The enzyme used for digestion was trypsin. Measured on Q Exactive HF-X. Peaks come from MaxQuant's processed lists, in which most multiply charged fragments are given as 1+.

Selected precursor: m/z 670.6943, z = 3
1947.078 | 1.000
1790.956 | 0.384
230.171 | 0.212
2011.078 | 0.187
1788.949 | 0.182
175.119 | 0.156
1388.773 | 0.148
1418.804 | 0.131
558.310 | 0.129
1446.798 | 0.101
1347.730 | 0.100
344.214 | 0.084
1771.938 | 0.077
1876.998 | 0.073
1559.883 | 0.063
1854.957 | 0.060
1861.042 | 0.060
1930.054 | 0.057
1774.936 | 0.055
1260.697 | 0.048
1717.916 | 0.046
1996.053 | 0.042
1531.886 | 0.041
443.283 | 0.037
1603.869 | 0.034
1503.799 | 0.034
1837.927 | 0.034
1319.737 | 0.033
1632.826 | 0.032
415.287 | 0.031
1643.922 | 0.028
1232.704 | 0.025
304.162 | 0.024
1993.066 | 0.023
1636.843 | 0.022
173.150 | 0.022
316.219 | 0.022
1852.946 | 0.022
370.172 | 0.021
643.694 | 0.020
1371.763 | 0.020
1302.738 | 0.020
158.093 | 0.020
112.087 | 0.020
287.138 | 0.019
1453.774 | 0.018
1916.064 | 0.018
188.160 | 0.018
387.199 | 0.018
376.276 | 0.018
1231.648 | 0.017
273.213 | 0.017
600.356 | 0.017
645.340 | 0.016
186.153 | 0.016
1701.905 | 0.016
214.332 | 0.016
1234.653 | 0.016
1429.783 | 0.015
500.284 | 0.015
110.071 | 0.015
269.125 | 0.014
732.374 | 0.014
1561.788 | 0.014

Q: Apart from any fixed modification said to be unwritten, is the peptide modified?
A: Yes: a TMT 6/10/11-plex tag on the N-terminus, a TMT 6/10/11-plex tag on K8 and oxidation on M12.

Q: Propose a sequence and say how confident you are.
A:
* (tmt)-NVDSSGNK(tmt)SVLM(ox)ER (firm, 99%)

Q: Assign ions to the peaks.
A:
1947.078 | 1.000 ?
1790.956 | 0.384 ?
230.171 | 0.212 intact tag
2011.078 | 0.187 ?
1788.949 | 0.182 ?
175.119 | 0.156 y1
1388.773 | 0.148 y11-CH4SO
1418.804 | 0.131 a10
558.310 | 0.129 b3
1446.798 | 0.101 b10
1347.730 | 0.100 b9
344.214 | 0.084 b1
1771.938 | 0.077 ?
1876.998 | 0.073 ?
1559.883 | 0.063 b11
1854.957 | 0.060 ?
1861.042 | 0.060 ?
1930.054 | 0.057 ?
1774.936 | 0.055 ?
1260.697 | 0.048 b8
1717.916 | 0.046 ?
1996.053 | 0.042 ?
1531.886 | 0.041 a11
443.283 | 0.037 b2
1603.869 | 0.034 ?
1503.799 | 0.034 y12-CH4SO
1837.927 | 0.034 ?
1319.737 | 0.033 a9
1632.826 | 0.032 ?
415.287 | 0.031 a2
1643.922 | 0.028 ?
1232.704 | 0.025 a8
304.162 | 0.024 y2
1993.066 | 0.023 ?
1636.843 | 0.022 ?
173.150 | 0.022 ?
316.219 | 0.022 a1
1852.946 | 0.022 ?
370.172 | 0.021 ?
643.694 | 0.020 ?
1371.763 | 0.020 ?
1302.738 | 0.020 ?
158.093 | 0.020 y1-NH3
112.087 | 0.020 imm(R-NH3)
287.138 | 0.019 y2-NH3
1453.774 | 0.018 ?
1916.064 | 0.018 ?
188.160 | 0.018 ?
387.199 | 0.018 y3-CH4SO
376.276 | 0.018 ?
1231.648 | 0.017 ?
273.213 | 0.017 ?
600.356 | 0.017 ?
645.340 | 0.016 b4
186.153 | 0.016 ?
1701.905 | 0.016 ?
214.332 | 0.016 ?
1234.653 | 0.016 ?
1429.783 | 0.015 b10-NH3
500.284 | 0.015 y4-CH4SO
110.071 | 0.015 ?
269.125 | 0.014 ?
732.374 | 0.014 b5
1561.788 | 0.014 ?

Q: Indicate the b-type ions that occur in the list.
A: b1, b2, b3, b4, b5, b8, b9, b10 and b11.

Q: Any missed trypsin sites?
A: 1: after K8.